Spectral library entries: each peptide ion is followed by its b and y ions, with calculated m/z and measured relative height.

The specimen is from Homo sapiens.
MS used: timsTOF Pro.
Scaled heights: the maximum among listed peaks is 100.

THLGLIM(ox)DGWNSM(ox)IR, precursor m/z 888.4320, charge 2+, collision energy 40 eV
239.1139 70 b2
288.2030 74 y2
352.1979 100 b3
409.2194 36 b4
435.2384 54 y3
522.2704 47 y4
522.3035 65 b5
635.3875 91 b6
782.4229 30 b7
879.4141 51 y7
897.4499 27 b8
994.4411 64 y8
1254.5605 63 y10
1537.7501 48 y13

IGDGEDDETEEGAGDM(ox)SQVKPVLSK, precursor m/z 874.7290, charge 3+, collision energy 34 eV
234.1448 77 y2
343.1612 30 b4
347.2289 45 y3
472.2038 55 b5
493.3057 69 y9++
543.3501 63 y5
566.8234 57 y10++
587.2308 41 b6
652.8476 50 y12++
671.4450 27 y6
702.2577 44 b7
716.8768 100 y14++
770.5134 50 y7
781.3981 62 y15++
845.9194 20 y16++
896.4433 61 y17++
898.5720 41 y8
932.3480 52 b9
960.9646 56 y18++
1018.4781 72 y19++
1061.3905 47 b10
1075.9916 92 y20++
1140.5128 41 y21++
1169.0236 38 y22++
1190.4331 25 b11
1226.5370 31 y23++
1238.5370 44 b24++
1255.0477 95 y24++
1375.7250 11 y13
1490.5402 22 b15

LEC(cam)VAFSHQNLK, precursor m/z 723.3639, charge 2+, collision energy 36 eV
243.1339 83 b2
260.1969 57 y2
403.1646 81 b3
502.2984 98 y4
573.2701 10 b5
639.3573 76 y5
720.3385 43 b6
726.3893 35 y6
873.4577 100 y7
944.4948 73 y8
1186.5310 43 b10
1203.5939 11 y10

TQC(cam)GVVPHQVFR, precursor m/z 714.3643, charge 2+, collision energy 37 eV
230.1135 67 b2
322.1874 71 y2
447.1656 54 b4
546.2341 27 b5
549.3143 55 y4
686.3733 40 y5
783.4260 65 y6
879.4141 71 b8
882.4944 100 y7
1038.5844 26 y9

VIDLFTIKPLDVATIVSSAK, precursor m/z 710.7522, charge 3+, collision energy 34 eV
213.1598 37 b2
305.1819 31 y3
328.1867 72 b3
392.2140 60 y4
441.2708 35 b4
491.2824 68 y5
514.3130 29 b9++
588.3392 20 b5
600.8453 49 y12++
604.3665 34 y6
628.3685 25 b11++
664.8928 80 y13++
705.4141 65 y7
721.4349 33 y14++
771.9587 34 y15++
776.4512 28 y8
845.4929 34 y16++
875.5197 60 y9
902.0350 48 y17++
959.5484 100 y18++
990.5466 54 y10
1016.0905 27 y19++
1103.6306 31 y11
1140.7028 25 b10
1200.6835 43 y12
1255.7296 34 b11
1328.7784 6 y13

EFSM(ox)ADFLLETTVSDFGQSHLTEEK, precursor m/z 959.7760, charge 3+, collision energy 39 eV
277.1183 39 b2
364.1503 100 b3
422.2140 94 y7++
486.2433 76 y8++
506.2457 65 y4
511.1857 87 b4
514.7540 80 y9++
582.2228 27 b5
588.2882 66 y10++
619.3297 69 y5
645.8017 73 y11++
689.3177 49 y12++
756.3887 11 y6
789.3757 84 y14++
839.8996 66 y15++
843.4207 72 y7
844.3182 38 b7
904.4209 91 y16++
957.4022 30 b8
960.9629 96 y17++
971.4792 26 y8
1017.5049 62 y18++
1028.5007 11 y9
1070.4863 53 b9
1091.0392 35 y19++
1148.5526 51 y20++
1175.5691 33 y10
1184.0712 43 y21++
1257.5889 51 y22++
1290.5961 27 y11
1301.1049 95 y23++
1301.5863 29 b23++
1366.1077 52 b24++
1377.6281 70 y12
1500.6926 13 b13

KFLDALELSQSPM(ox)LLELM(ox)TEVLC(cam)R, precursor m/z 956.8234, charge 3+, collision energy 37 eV
276.1707 71 b2
335.1496 48 y2
448.2337 46 y3
465.7684 100 b8++
504.2816 85 b4
509.2844 93 b9++
519.2595 62 y8++
547.3021 51 y4
616.8297 53 b11++
640.3229 45 y10++
676.3447 78 y5
688.4028 39 b6
696.8649 69 y11++
738.8738 23 b13++
777.3923 40 y6
795.4158 33 b14++
817.4454 43 b7
818.9090 57 y13++
851.9578 70 b15++
862.4250 35 y14++
916.4791 25 b16++
924.4277 91 y7
930.5295 71 b8
973.0212 60 b17++
1037.5118 43 y8
1046.5388 49 b18++
1091.0337 47 y18++
1097.0627 53 b19++
1145.6201 63 b10
1147.5757 22 y19++
1161.5840 23 b20++
1166.5544 21 y9
1211.1182 39 b21++
1232.6521 46 b11
1267.6603 51 b22++
1297.1498 59 y22++
1347.6755 57 b23++

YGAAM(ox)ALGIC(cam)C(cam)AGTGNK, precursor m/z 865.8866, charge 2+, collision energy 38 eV
221.0921 28 b2
292.1292 52 b3
318.1772 12 y3
363.1663 33 b4
419.2249 26 y4
476.2463 47 y5
510.2017 64 b5
547.2834 28 y6
581.2388 44 b6
694.3229 100 b7
707.3141 39 y7
751.3444 22 b8
864.4284 11 b9
867.3447 62 y8
980.4288 5 y9
1024.4591 12 b10
1037.4503 69 y10
1150.5343 25 y11
1184.4897 14 b11
1221.5714 29 y12
1368.6068 5 y13

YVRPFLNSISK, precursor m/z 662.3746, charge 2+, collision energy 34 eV
234.1448 59 y2
263.1390 34 b2
347.2289 47 y3
419.2401 69 b3
434.2609 81 y4
516.2929 18 b4
548.3038 46 y5
661.3879 41 y6
663.3613 13 b5
776.4454 51 b6
808.4563 26 y7
890.4883 58 b7
905.5091 48 y8
977.5203 100 b8
1061.6102 18 y9
1090.6044 56 b9
1160.6786 4 y10
1177.6365 14 b10

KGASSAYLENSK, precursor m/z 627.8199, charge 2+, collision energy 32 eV
477.2303 99 y4
590.3144 100 y5
665.3253 77 b7
753.3777 62 y6
778.4094 61 b8
907.4520 15 b9
911.4469 52 y8
998.4789 14 y9
1069.5160 75 y10
1126.5375 34 y11

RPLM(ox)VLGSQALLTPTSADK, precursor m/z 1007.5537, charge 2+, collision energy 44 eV
254.1611 100 b2
262.1397 34 y2
420.2089 55 y4
618.3093 57 y6
719.3570 41 y7
726.4331 33 b6
783.4545 25 b7
1069.5823 22 b10
1144.6208 11 y11
1182.6664 49 b11
1295.7504 10 b12